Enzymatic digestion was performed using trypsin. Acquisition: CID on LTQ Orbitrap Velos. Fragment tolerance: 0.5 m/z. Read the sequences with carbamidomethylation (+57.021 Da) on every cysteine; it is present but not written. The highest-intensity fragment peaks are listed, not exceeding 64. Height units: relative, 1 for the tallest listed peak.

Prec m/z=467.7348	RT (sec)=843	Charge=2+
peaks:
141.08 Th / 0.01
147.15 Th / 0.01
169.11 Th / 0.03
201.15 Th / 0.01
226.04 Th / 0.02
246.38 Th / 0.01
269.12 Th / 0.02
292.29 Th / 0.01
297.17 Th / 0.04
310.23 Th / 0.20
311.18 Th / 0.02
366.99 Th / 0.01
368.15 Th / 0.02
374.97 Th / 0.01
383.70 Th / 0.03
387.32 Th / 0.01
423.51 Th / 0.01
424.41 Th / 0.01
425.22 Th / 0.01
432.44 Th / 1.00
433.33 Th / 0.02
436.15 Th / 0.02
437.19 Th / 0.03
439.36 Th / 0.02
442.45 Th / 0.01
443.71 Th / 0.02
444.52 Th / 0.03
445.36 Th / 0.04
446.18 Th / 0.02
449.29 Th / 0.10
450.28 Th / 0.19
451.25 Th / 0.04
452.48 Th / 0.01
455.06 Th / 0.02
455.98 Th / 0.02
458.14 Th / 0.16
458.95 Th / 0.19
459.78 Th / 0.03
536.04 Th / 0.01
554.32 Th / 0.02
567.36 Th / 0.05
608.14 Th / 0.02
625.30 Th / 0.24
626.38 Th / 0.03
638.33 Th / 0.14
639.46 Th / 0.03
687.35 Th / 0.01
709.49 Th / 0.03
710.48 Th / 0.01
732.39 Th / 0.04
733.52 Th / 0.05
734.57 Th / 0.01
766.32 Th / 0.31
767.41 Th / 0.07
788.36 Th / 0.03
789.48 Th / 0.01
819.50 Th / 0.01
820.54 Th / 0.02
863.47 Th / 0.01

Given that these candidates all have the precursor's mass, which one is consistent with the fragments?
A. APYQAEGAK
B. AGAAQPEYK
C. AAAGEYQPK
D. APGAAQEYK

Candidate D. Count the b and y ions that match: 8 for A, 10 for B, 4 for C and 16 for D.

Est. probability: 99%
Fragment ions: 169.11 [b2]; 226.04 [b3]; 269.12 [a4]; 297.17 [b4]; 310.23 [y2]; 383.70 [y7++]; 432.44 [y8++]; 458.95 [parent-H2O++]; 567.36 [y4]; 625.30 [b7]; 626.38 [b7 isotope]; 638.33 [y5]; 639.46 [y5 isotope]; 709.49 [y6]; 710.48 [y6 isotope]; 766.32 [y7]; 767.41 [y7 isotope]; 788.36 [b8]; 789.48 [b8 isotope]